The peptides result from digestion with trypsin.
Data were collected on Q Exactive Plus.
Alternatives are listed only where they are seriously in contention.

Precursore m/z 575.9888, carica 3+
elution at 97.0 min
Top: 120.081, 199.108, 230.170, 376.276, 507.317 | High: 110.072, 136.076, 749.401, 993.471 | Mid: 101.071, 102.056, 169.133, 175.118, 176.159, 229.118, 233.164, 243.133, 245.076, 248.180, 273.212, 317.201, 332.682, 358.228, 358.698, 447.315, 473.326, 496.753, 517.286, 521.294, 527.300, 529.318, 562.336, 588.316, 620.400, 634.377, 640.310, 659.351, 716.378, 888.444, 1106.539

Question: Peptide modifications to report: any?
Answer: Yes. On the peptide: a TMT 6/10/11-plex tag on the N-terminus and a TMT 6/10/11-plex tag on K10.

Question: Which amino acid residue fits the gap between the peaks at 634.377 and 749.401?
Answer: The gap amounts to 115.024; the matching residue is aspartate (D) at residue mass 115.027.

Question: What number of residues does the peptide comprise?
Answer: Residue count: 10.

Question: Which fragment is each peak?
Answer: 376.28 [y1], 507.32 [y2], 620.40 [y3], 358.23 [b1], 521.29 [b2], 634.38 [b3], 749.40 [b4], 993.47 [b6], 101.07 [Imm-Q], 102.06 [Imm-E], 136.08 [Imm-Y], 230.17 [cleaved tag]

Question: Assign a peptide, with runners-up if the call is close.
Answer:
- [TMT6plex]-QYLDEDLLMK[TMT6plex] (prob. 99%)

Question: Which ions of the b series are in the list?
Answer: b1, b2, b3, b4 and b6.